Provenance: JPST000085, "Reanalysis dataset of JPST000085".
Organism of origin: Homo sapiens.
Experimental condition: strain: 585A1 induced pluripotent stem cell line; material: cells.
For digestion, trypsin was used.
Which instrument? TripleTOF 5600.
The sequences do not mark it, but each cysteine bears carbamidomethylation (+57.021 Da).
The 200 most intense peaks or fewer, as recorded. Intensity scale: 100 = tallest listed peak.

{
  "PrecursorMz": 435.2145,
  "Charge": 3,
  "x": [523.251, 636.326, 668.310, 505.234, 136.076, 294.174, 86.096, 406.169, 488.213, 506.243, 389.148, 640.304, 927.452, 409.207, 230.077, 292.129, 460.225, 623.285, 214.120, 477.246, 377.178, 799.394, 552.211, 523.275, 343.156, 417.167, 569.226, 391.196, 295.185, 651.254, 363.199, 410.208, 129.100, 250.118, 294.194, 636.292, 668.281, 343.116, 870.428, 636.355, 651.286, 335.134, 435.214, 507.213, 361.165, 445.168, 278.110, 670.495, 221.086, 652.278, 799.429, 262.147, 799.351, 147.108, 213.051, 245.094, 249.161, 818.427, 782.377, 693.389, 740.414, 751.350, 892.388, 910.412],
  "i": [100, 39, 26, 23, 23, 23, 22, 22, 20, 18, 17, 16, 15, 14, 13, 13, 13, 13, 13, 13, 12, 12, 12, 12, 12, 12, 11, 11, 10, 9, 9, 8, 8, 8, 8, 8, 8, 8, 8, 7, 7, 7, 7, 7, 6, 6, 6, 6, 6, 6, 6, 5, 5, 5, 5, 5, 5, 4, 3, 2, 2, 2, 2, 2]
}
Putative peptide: VNYGAYINDFK
Reliability: confident
Not ruled out: none
Precursor error: -2.1 ppm | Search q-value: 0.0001 | Protein's organism: Homo sapiens | Observed mass: 1302.622 Da | Order not fixed by the main ion series: V1-N2, F10-K11
Fragment matches: 86.10 imm(L/I), 129.10 y1-H2O, 136.08 imm(Y), 214.12 b2, 230.08 internal ND, 250.12 internal NY-CO, 278.11 internal NY, 292.13 internal YGA, 294.17 y2, 335.13 internal NYG, 377.18 b3, 391.20 y3-H2O, 406.17 internal NYGA, 409.21 y3, 417.17 b4-NH3, 435.21 parent(3+), 477.25 a5, 488.21 b5-NH3, 505.23 b5, 523.25 y4, 636.33 y5, 640.30 a6, 651.29 b6-NH3, 668.31 b6, 782.38 y6-NH3, 799.39 y6, 870.43 y7, 910.41 y8-NH3, 927.45 y8